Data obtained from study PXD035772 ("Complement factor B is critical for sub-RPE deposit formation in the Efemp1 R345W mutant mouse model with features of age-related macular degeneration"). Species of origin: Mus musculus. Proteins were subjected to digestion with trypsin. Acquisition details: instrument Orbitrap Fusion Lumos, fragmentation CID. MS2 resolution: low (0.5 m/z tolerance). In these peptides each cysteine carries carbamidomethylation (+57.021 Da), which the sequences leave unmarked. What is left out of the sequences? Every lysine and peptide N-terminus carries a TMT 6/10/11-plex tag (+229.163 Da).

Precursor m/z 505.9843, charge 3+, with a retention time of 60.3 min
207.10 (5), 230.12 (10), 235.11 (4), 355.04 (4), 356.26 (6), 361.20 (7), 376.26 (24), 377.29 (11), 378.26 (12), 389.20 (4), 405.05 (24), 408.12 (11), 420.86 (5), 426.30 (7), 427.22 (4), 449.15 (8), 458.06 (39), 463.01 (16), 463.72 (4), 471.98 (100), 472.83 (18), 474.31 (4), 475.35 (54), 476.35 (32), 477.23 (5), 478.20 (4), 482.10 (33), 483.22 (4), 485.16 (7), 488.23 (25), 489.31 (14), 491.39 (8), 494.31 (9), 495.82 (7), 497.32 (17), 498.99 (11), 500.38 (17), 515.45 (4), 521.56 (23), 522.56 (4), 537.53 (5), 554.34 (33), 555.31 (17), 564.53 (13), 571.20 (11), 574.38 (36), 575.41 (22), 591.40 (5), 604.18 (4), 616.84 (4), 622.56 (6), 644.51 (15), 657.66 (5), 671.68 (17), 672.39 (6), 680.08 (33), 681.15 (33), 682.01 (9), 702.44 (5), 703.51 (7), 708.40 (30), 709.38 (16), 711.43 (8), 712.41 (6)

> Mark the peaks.
376.26 y1 +K
475.35 y2 +V
574.38 y3 +V
711.43 y4 +H
405.05 y5^2 +P
482.10 y7^2 +PG
426.30 b2 +PV
554.34 b3 +Q
708.40 b5 +PG
471.98 b7^2 +PH
521.56 b8^2 +V
709.38 b5 M+1

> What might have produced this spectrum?
PVQPGPHVVK
Reliability: 0.99
Other contenders: none

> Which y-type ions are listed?
y1, y2, y3, y4, y5 and y7.

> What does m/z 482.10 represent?
That's y7^2 at m/z 482.10, in other words the last 7 residues (PGPHVVK), charge 2+.

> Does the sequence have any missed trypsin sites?
None.

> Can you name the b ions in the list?
b2, b3, b5, b7 and b8.